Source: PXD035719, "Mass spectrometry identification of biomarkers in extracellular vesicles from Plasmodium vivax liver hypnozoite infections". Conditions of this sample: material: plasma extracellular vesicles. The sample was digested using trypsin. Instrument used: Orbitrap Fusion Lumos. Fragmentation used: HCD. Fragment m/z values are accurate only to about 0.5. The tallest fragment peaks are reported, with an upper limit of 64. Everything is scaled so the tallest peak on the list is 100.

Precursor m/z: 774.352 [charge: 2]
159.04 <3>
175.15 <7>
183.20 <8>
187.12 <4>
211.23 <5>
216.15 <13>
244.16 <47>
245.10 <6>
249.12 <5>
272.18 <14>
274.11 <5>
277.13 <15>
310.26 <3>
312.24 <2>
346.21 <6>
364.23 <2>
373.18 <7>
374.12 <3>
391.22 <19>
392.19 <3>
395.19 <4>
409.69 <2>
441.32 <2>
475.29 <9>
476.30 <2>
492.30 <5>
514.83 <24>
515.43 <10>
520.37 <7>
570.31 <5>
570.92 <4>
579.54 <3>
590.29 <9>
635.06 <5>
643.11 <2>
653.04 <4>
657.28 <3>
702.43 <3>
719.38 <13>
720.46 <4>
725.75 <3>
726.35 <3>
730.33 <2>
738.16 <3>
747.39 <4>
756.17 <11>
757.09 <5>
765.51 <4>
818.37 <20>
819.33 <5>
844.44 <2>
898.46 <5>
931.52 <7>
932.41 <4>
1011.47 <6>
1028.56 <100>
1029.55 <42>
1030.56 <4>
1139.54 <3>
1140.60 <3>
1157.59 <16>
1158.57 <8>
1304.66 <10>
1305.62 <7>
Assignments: 159.04 [imm(W)], 175.15 [y1], 216.15 [a2], 244.16 [b2], 312.24 [y2], 373.18 [b3-H2O], 391.22 [b3], 392.19 [b3+i], 409.69 [y6^2], 475.29 [y3], 476.30 [y3+i], 492.30 [a4], 514.83 [y8^2], 520.37 [b4], 590.29 [y4], 653.04 [y10^2], 719.38 [y5], 720.46 [y5+i], 730.33 [b6], 765.51 [precursor-H2O^2], 818.37 [y6], 819.33 [y6+i], 931.52 [y7], 932.41 [y7+i], 1011.47 [y8-NH3], 1028.56 [y8], 1029.55 [y8+i], 1139.54 [y9-H2O], 1157.59 [y9], 1158.57 [y9+i], 1304.66 [y10], 1305.62 [y10+i]
Proposed peptides:
1. GWFEPIVEDM(+31.99)HR	90%
Modifications: dioxidation on M10
Elemental formula: C69H98N18O21S
Theoretical neutral mass: 1546.6875 Da
Matched intensity: 72%
Bonds covered: 10 of 11
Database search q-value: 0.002